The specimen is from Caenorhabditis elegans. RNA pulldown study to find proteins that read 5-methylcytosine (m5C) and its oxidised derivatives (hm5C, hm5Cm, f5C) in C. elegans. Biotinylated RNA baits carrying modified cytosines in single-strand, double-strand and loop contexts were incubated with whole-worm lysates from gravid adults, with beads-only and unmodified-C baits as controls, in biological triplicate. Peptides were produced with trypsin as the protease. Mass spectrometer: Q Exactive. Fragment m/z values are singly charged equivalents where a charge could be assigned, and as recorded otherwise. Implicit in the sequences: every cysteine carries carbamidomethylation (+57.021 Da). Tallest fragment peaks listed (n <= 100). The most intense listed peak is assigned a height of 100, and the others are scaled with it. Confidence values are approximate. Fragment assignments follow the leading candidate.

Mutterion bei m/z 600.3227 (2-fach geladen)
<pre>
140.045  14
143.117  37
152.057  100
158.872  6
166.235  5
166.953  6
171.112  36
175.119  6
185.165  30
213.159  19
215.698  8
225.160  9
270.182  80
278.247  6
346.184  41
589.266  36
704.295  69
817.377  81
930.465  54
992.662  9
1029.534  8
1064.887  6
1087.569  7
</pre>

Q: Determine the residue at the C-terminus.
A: Arginine, written R.

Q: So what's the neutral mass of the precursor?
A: Taking the proton mass 1.00728 off the m/z and then multiplying by 2 gives 1198.631 Da.

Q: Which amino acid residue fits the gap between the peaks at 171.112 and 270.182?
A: The gap amounts to 99.070; the matching residue is valine (V) at residue mass 99.068.

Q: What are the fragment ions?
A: 175.119 y1 +R, 346.184 y3 +GN, 589.266 y5 +QD, 704.295 y6 +D, 817.377 y7 +L, 930.465 y8 +I, 1029.534 y9 +V, 171.112 b2 +GI, 270.182 b3 +V, 143.117 a2, 185.165 internal IV-CO, 213.159 internal IV

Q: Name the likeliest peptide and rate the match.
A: GIVILDQDGNR (firm)

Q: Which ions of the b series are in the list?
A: b2 and b3.

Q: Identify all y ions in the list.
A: y1, y3, y5, y6, y7, y8 and y9.